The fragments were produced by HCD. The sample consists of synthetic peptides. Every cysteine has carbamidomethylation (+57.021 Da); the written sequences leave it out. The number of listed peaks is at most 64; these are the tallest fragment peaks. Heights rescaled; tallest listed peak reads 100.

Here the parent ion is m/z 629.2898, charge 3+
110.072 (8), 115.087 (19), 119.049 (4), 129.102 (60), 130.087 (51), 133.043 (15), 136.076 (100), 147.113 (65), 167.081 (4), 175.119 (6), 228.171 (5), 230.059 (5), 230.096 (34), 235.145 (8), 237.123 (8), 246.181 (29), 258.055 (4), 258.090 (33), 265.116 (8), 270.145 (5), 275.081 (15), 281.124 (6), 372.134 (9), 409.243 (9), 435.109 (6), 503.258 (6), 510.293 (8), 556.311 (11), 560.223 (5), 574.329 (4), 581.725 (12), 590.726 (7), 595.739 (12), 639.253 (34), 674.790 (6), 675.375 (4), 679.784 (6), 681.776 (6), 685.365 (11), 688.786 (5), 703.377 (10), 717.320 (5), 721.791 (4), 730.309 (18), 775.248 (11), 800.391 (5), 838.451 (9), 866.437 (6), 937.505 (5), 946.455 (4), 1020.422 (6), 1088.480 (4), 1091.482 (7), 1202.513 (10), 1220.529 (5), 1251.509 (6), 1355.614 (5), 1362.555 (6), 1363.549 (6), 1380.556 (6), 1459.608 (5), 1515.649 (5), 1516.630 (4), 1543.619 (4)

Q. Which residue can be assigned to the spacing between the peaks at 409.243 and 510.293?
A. With a residue mass of 101.048, threonine (T) matches the gap of 101.050.

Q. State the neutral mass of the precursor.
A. The neutral mass is 1884.848 Da, from (m/z − 1.00728) × 3.

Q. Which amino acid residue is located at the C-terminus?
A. Lysine, written K.

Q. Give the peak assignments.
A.
* 129.102 = y(1)-H2O+
* 130.087 = y(1)-NH3+
* 133.043 = C(cam) immonium
* 136.076 = Y immonium
* 147.113 = y(1)+
* 228.171 = y(2)-H2O+
* 230.096 = a(2)+
* 237.123 = int(TY-CO)
* 246.181 = y(2)+
* 258.090 = b(2)+
* 265.116 = int(TY)
* 275.081 = int(CN)
* 372.134 = b(3)+
* 409.243 = y(3)+
* 435.109 = int(CNC)
* 510.293 = y(4)+
* 556.311 = y(10)++
* 560.223 = b(9)++
* 595.739 = b(10)++
* 639.253 = b(11)++
* 679.784 = b(12)-H2O++
* 688.786 = b(12)++
* 730.309 = b(13)-H2O++
* 775.248 = b(6)+
* 1459.608 = b(13)-H2O+

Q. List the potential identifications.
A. PCNCQDSRTASVTYVK
Estimated confidence: 99%

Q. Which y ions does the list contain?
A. y1, y2, y3, y4 and y10.